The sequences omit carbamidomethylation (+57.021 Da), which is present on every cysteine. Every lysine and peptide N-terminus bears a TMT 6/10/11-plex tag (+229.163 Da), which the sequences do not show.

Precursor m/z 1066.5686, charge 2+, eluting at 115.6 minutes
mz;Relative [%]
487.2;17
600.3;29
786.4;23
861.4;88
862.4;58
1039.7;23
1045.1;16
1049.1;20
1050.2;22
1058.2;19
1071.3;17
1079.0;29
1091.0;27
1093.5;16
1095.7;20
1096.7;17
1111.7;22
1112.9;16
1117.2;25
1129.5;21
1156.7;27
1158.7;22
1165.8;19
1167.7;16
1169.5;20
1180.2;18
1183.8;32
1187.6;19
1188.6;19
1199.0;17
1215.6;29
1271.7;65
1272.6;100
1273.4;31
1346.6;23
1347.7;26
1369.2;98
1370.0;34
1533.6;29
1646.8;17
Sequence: GSLLWNQQDGTLSLSQR [high]
Modified residues: only the fixed ones
Molecular formula: C89[13C]4H151N26[15N]O30
Calculated mass: 2131.1225 Da
Error: +0.1 ppm
Share of listed intensity explained: 30%
Backbone bonds with an ion: 5 of 16
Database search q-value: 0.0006
Organism: Homo sapiens
Neutral mass: 2131.123 Da
Order not shown by the fragments: G1-L3, N6-Q8, G10-R17
Labelled peaks:
- b3, 487.2
- b4, 600.3
- b5 or y7-H2O, 786.4
- y8, 861.4
- y8 13C, 862.4
- b8, 1156.7
- y11-NH3, 1215.6
- b9, 1271.7
- y12, 1346.6

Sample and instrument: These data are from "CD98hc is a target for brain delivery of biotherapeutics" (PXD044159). The sample derives from Homo sapiens. Brain capillaries lysed in DDM buffer, sonicated, reduced/alkylated, TCA-precipitated, LysC/trypsin digested, TMT 10-plex labelled, pooled, high-pH reversed-phase fractionated into 8 fractions; LC-MS2/MS3 on Orbitrap Fusion. Proteins were proteolysed with trypsin. Spectra were recorded on Orbitrap Fusion using CID fragmentation. The fragment scans are low resolution (about ±0.5 m/z).